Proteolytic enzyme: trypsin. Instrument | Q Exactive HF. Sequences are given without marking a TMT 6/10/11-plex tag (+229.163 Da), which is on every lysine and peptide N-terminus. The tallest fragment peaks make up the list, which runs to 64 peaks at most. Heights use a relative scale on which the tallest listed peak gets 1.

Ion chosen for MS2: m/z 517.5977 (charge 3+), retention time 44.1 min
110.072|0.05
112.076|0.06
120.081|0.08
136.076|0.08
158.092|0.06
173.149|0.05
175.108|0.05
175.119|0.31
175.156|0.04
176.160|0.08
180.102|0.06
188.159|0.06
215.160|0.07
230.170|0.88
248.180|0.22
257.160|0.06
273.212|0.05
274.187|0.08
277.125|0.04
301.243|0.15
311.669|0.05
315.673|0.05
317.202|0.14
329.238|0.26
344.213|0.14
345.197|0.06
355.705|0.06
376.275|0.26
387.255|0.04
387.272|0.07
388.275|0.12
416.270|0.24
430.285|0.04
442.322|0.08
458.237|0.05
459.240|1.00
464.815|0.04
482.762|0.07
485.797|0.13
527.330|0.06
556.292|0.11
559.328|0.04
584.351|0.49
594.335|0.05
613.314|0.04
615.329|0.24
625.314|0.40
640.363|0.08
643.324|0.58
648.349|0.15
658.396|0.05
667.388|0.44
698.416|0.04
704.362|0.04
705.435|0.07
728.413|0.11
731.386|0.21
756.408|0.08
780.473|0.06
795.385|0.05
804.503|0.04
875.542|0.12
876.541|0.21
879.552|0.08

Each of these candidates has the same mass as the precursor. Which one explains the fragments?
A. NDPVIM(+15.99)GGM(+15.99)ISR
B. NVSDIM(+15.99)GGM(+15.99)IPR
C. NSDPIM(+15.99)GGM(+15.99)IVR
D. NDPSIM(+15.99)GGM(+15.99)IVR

NDPSIM(+15.99)GGM(+15.99)IVR, choice D.

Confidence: 0.99
Fragment ions: 459.240 is b2, 230.170 is cleaved tag, 643.324 is b4, 584.351 is y6-CH4SO, 625.314 is b4-H2O, 175.119 is y1, 615.329 is a4, 731.386 is y7-CH4SO, 648.349 is y6, 344.213 is b1, 556.292 is b3, 728.413 is a5, 756.408 is b5, 274.187 is y2, 387.272 is y3, 257.160 is y2-NH3, 158.092 is y1-NH3, 527.330 is y5-CH4SO, 795.385 is y7